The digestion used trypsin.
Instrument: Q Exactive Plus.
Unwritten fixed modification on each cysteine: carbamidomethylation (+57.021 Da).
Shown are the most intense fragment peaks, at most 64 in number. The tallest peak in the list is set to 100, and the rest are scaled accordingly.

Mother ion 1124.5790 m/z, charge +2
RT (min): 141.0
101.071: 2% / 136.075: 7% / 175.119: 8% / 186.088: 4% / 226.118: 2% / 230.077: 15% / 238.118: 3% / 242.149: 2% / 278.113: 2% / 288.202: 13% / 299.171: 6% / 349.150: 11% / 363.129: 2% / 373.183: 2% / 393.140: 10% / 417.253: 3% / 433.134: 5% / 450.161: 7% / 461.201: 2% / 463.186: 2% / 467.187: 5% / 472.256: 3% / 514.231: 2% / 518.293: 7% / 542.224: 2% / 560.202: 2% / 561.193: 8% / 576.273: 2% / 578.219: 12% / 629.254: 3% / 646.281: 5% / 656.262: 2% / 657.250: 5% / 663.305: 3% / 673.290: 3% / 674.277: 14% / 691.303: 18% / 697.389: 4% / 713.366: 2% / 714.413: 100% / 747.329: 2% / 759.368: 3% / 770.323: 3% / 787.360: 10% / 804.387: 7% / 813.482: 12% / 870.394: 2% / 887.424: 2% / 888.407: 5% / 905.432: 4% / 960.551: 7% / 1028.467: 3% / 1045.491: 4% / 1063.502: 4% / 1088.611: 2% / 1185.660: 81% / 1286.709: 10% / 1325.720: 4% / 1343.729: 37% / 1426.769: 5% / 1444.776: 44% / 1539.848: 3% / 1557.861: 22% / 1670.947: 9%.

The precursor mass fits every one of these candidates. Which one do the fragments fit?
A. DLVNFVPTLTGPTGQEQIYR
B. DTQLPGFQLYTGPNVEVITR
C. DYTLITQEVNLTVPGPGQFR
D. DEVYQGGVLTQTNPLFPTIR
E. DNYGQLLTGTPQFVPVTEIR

The peptide is DNYGQLLTGTPQFVPVTEIR (E).

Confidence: 99%
Assigned peaks: 101.07 imm. Q, 136.08 imm. Y, 175.12 y1, 186.09 internal GQ, 226.12 internal PQ, 230.08 b2, 242.15 internal QL, 278.11 internal NY, 288.20 y2, 299.17 internal GQL, 349.15 internal YGQ, 393.14 b3, 433.13 b4-NH3, 450.16 b4, 472.26 internal PQFV, 518.29 y4, 561.19 b5-NH3, 578.22 b5, 663.31 a6, 673.29 b6-H2O, 674.28 b6-NH3, 691.30 b6, 697.39 y6-NH3, 714.41 y6, 787.36 b7-NH3, 804.39 b7, 813.48 y7, 887.42 b8-H2O, 888.41 b8-NH3, 905.43 b8, 960.55 y8, 1045.49 b10-H2O, 1063.50 b10, 1088.61 y9, 1185.66 y10, 1286.71 y11, 1325.72 y12-H2O, 1343.73 y12, 1426.77 y13-H2O, 1444.78 y13, 1539.85 y14-H2O, 1557.86 y14, 1670.95 y15